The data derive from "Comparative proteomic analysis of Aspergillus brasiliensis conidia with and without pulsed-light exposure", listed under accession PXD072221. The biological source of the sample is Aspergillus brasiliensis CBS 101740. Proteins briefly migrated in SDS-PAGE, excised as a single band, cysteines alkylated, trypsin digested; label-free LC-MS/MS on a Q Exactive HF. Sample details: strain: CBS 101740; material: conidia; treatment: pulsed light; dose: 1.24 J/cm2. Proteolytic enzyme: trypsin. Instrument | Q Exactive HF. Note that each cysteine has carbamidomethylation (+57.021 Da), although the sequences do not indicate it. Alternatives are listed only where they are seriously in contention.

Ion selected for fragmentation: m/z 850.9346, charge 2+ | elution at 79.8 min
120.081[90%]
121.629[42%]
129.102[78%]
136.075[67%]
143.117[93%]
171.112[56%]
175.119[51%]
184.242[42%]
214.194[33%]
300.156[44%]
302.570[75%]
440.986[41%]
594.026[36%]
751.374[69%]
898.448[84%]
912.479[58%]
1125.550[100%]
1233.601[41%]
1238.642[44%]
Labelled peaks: y1 +R at 175.119; y6 at 751.374; y7 +F at 898.448; y9 +NL at 1125.550; y10 +I at 1238.642; b2 +AV at 171.112; b3 +E at 300.156; a2 at 143.117; imm(F) at 120.081; imm(Y) at 136.075
First choice: AVEYINLFGYDQIR
How sure: very high
Alternatives: n/a
PTMs: none; Chemical formula: C79H117N19O23; Monoisotopic mass: 1699.8570 Da; Precursor mass error: -1.4 ppm; Share of listed intensity explained: 61%; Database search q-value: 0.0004